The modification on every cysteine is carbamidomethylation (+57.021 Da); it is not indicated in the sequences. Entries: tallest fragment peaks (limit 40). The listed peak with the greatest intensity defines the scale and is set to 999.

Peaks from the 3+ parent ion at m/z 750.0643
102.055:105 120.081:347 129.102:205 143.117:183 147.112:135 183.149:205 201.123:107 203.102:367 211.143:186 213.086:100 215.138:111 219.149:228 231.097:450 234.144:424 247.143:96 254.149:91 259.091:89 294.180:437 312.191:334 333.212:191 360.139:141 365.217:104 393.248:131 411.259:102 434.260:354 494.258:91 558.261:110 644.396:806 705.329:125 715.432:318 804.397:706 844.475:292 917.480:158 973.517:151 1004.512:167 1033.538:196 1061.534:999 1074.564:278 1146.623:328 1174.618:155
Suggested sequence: VFSRQADLSGITEEAPLTVSK - secure, 99%
Modified residues: none | Chemical formula: C98H162N26O34 | Monoisotopic mass: 2247.1747 Da | Share of listed intensity explained: 92% | Backbone bonds with an ion: 14 of 20 | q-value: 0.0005 | Order not fixed by the main ion series: V1-F2, S3-D7, P16-L17
Fragment annotation:
- Imm-E, 102.06
- Imm-F, 120.08
- y1-H2O, 129.10
- y1, 147.11
- int(PL-CO), 183.15
- int(LS), 201.12
- int(TE-CO), 203.10
- int(PL), 211.14
- int(TE-H2O), 213.09
- int(IT), 215.14
- a2, 219.15
- int(TE), 231.10
- y2, 234.14
- b2, 247.14
- int(EE), 259.09
- int(PLT-H2O), 294.18
- int(PLT), 312.19
- y3, 333.21
- int(TEE), 360.14
- int(PLTV), 411.26
- y4, 434.26
- y6, 644.40
- y7, 715.43
- b7, 804.40
- y8, 844.48
- b8, 917.48
- y9, 973.52
- b9, 1004.51
- a10, 1033.54
- b10, 1061.53
- y10, 1074.56
- a11, 1146.62
- b11, 1174.62

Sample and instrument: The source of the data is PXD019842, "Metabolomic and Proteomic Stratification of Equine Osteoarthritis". This one is from Equus caballus. The sample: material: synovial fluid; extract: ProteoMiner depleted. Proteins were cut into peptides with trypsin. Spectra were acquired on Q Exactive.